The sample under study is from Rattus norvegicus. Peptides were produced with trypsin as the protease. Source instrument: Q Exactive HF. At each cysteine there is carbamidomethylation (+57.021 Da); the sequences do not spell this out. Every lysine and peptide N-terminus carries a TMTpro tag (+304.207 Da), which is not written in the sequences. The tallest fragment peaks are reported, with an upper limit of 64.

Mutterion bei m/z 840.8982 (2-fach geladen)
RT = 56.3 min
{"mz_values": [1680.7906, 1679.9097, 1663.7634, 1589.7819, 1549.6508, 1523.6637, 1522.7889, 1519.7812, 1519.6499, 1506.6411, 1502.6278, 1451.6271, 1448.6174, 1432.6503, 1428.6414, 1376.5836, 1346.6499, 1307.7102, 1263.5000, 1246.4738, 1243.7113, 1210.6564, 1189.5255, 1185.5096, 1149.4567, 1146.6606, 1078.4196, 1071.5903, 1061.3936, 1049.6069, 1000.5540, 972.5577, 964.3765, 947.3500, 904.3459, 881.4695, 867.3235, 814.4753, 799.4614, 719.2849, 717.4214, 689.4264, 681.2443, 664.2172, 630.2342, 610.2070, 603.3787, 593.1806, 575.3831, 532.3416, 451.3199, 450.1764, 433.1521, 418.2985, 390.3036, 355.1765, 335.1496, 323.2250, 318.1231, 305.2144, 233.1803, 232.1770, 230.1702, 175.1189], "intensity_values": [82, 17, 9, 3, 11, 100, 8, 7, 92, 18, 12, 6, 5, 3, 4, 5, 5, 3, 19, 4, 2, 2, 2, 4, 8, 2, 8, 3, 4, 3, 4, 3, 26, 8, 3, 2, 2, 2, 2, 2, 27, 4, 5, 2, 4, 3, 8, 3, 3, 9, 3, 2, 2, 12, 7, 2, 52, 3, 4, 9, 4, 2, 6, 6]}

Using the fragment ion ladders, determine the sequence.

The precursor appears at m/z 840.8982 with charge 2+; its neutral mass is 1679.782 Da.

The y series goes from the C-terminus, and its starting value is water plus a proton (19.018):
y1 175.1189: +156.1011 = R
y2 335.1496: +160.0307 = C(+57.02)
y3 450.1764: +115.0268 = D
y4 610.2070: +160.0306 = C(+57.02)
y5 681.2443: +71.0373 = A
y6 867.3235: +186.0792 = W
y7 964.3765: +97.0530 = P
y8 1078.4196: +114.0431 = N
y9 1149.4567: +71.0371 = A
y10 1263.5000: +114.0433 = N
What is left from the last y ion to MH+: 417.29 = L/I with the terminal +304.21

The b series is read from the N-terminus and starts from a proton (1.007):
b1 418.2985: +417.2912 = L/I with the terminal +304.21
b2 532.3416: +114.0431 = N
b3 603.3787: +71.0371 = A
b4 717.4214: +114.0427 = N
b5 814.4753: +97.0539 = P
b6 1000.5540: +186.0787 = W
b7 1071.5903: +71.0363 = A
b9 1346.6499: +275.0596 = a mass that would fit C(+57.02) + D
Last b ion to MH+ minus water: 316.13 = a mass that would fit C(+57.02) + R

Spectrum assigned to LNANPWACDCR (calc. 1679.783 Da). The steps do not tell L from I, so the letters chosen there are not shown by the ladders.

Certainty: 99%
Fragment annotation:
y1	175.1189
y2	335.1496
y3	450.1764
y4	610.2070
y5	681.2443
y6	867.3235
y7	964.3765
y8	1078.4196
y9	1149.4567
y10	1263.5000
b1	418.2985
b2	532.3416
b3	603.3787
b4	717.4214
b5	814.4753
b6	1000.5540
b7	1071.5903
b9	1346.6499
y2-NH3	318.1231
y3-NH3	433.1521
y4-NH3	593.1806
y5-NH3	664.2172
y7-NH3	947.3500
y8-NH3	1061.3936
y10-NH3	1246.4738
a1	390.3036
a3	575.3831
a4	689.4264
a6	972.5577
parent	1680.7906
int. PWA	355.1765
int. PWACD	630.2342
cleaved tag	305.2144